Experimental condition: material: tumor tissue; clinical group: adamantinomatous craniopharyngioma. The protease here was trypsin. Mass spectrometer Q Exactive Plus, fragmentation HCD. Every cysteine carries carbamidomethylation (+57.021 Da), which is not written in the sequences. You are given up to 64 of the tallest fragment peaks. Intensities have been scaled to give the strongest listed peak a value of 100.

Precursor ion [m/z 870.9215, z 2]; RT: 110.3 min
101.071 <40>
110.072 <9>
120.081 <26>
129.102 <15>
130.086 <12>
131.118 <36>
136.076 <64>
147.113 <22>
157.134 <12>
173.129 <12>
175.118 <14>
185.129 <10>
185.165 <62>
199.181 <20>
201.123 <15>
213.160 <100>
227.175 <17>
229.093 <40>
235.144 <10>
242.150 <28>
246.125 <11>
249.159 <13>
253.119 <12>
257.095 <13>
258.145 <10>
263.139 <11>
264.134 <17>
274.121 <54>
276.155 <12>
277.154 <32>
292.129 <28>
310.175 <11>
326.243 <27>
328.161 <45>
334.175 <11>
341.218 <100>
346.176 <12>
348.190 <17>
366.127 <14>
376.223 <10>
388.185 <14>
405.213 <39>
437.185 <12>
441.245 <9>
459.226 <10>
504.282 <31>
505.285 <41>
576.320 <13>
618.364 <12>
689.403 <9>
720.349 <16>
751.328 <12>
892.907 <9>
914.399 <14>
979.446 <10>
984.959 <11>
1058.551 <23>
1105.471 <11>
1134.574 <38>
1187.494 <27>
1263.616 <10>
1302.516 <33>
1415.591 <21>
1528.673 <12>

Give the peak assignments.
147.113 y1, 276.155 y2, 751.328 y6, 914.399 y7, 1187.494 y10, 1302.516 y11, 1415.591 y12, 1528.673 y13, 213.160 b2, 326.243 b3, 129.102 y1-H2O, 130.086 y1-NH3, 258.145 y2-H2O, 185.165 a2, 136.076 Y immonium

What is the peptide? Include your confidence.
VILLDGSEYTCDVEK
P(correct): 0.99

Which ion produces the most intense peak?
The annotation at m/z 213.160 is b2, which stands for the first 2 residues (VI), charge 1+.